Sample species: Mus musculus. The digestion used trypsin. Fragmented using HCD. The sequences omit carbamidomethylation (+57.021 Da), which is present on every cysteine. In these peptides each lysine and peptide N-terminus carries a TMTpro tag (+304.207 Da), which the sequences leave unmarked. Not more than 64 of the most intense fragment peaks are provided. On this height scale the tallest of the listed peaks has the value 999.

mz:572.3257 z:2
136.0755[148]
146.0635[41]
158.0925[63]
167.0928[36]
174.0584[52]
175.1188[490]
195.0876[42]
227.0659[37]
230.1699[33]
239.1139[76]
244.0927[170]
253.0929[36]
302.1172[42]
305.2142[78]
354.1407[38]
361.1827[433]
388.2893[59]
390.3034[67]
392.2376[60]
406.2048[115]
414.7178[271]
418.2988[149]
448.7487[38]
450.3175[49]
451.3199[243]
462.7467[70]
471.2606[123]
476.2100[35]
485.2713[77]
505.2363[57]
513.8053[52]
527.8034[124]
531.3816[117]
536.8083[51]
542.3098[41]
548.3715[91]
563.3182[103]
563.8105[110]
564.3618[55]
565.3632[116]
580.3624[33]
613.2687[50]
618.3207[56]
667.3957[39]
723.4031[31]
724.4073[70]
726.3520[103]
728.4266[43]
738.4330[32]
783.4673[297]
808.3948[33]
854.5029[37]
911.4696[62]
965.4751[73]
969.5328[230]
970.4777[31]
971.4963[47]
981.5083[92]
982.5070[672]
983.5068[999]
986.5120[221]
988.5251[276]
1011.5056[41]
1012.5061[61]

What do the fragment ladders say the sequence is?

Precursor m/z = 572.3257, charge = 2+, neutral mass = 1142.637 Da.

y ions read from the C-terminal end; the starting point is water plus a proton (19.018):
y1 175.1188: +156.1010 = R
y(n) 361.1827: +186.0639 = a gap, perhaps W, or A + D, or E + G
y(n) 476.2100: +115.0273 = D
y(n) 613.2687: +137.0587 = H
y(n) 726.3520: +113.0833 = L/I
Spacing between the final y ion and MH+: 417.29 = L/I with the terminal +304.21

Reading from the N-terminal end, the b series starts at a proton (1.007):
b1 418.2988: +417.2915 = L/I with the terminal +304.21
b2 531.3816: +113.0828 = L/I
b4 783.4673: +252.0857 = a gap, perhaps D + H
b5 854.5029: +71.0356 = A
b6 969.5328: +115.0299 = D
Final b -> MH+ less water: 156.10 = R

The matched peptide reads ILHDADR and has a calculated mass of 1142.637 Da. Telling L from I takes more than these masses.

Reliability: 0.99
Labelled peaks: 175.1188: y1+ | 361.1827: y3+ | 783.4673: b4+ | 969.5328: b6+ | 418.2988: b1+ | 531.3816: b2+ | 563.8105: p-NH3++ | 563.3182: p-H2O++ | 726.3520: y6+ | 305.2142: cleaved tag | 485.2713: b6++ | 390.3034: a1+ | 158.0925: y1-NH3+ | 392.2376: b4++ | 613.2687: y5+ | 854.5029: b5+ | 476.2100: y4+